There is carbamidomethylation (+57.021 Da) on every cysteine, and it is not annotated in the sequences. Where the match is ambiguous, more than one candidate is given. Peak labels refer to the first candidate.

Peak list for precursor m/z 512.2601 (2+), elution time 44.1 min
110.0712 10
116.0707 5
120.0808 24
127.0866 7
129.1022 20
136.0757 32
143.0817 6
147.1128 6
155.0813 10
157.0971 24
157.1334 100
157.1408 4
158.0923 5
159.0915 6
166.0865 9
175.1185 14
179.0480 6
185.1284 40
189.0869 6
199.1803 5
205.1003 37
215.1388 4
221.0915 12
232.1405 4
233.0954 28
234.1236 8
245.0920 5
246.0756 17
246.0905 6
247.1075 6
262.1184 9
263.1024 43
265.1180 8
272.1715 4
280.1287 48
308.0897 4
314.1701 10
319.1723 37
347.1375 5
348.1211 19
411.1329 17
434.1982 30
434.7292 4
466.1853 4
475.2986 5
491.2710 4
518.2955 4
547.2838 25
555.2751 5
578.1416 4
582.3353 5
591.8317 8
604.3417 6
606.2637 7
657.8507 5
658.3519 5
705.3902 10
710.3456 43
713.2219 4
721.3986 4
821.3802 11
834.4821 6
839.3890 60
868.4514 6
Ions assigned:
| m/z | ion |
|---|---|
| 157.1334 | a2 |
| 839.3890 | y7 |
| 710.3456 | y6 |
| 185.1284 | b2 |
| 319.1723 | y3 |
| 136.0757 | imm Y |
| 434.1982 | y4 |
| 547.2838 | y5 |
| 175.1185 | y1 |
| 821.3802 | y7-H2O |
| 314.1701 | b3 |
| 158.0923 | y1-NH3 |
| 232.1405 | y2 |
Interpretation: AIEYLDSGR
Match confidence: almost certain
Mods: none
Formula: C44H70N12O16
Share of listed intensity explained: 44%
Backbone bonds with an ion: 7 of 8
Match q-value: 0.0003
Protein: -like protein (A0A0F7SV47)
Species: Phaffia rhodozyma
Precursor neutral mass: 1022.506 Da
Order not fixed by the main ion series: A1-I2

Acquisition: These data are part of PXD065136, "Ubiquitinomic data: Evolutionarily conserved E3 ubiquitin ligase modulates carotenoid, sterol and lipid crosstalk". The sample originates from Phaffia rhodozyma. The sample: strain: CBS 6938; genotype: wild type; material: cells; time: 12 h culture; extract: K-ε-GG ubiquitin remnant peptide enrichment. Proteins were subjected to digestion with trypsin. The instrument in this experiment was Q Exactive HF-X; ions were fragmented by HCD.